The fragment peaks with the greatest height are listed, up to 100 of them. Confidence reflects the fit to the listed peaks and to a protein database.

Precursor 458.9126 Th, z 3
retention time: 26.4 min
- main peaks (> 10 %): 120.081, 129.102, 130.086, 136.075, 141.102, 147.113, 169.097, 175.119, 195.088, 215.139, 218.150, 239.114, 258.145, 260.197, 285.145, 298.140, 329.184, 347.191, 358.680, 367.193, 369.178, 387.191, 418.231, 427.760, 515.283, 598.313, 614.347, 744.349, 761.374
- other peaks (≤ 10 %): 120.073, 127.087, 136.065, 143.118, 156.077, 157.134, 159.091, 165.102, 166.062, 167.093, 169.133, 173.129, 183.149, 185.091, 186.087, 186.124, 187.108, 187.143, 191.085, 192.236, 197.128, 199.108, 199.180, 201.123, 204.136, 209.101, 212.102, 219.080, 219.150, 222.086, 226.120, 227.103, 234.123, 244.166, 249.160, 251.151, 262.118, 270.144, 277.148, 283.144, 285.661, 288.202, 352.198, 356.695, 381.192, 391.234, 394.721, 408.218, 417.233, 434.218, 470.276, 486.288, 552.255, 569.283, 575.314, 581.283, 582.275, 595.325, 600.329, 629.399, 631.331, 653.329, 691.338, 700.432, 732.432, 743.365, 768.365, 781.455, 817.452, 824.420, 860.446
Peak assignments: 147.113 y1, 218.150 y2, 347.191 y3, 418.231 y4, 515.283 y5, 258.145 y5^2, 614.347 y6, 598.313 b5, 761.374 b6, 381.192 b6^2, 860.446 b7, 129.102 y1-18, 130.086 y1-17, 201.123 y2-17, 329.184 y3-18, 434.218 b4-17, 581.283 b5-17, 743.365 b6-18, 744.349 b6-17, 141.102 internal PA-28, 169.097 internal PA, 169.133 internal VP-28, 186.087 internal AN, 197.128 internal VP, 234.123 internal NF-28, 262.118 internal NF, 298.140 internal PAE, 369.178 internal PAEA, 120.081 imm F, 136.075 imm Y
Best hit: KHANFYVPAEAK [secure]
Monoisotopic mass: 1373.7092 Da | Precursor mass error: +4.9 ppm

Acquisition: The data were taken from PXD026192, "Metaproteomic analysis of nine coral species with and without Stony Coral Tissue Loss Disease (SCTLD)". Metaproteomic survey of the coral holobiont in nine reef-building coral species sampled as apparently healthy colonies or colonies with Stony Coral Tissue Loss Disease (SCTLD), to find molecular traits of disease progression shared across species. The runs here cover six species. The digestion used trypsin. The instrument was Orbitrap Fusion Lumos.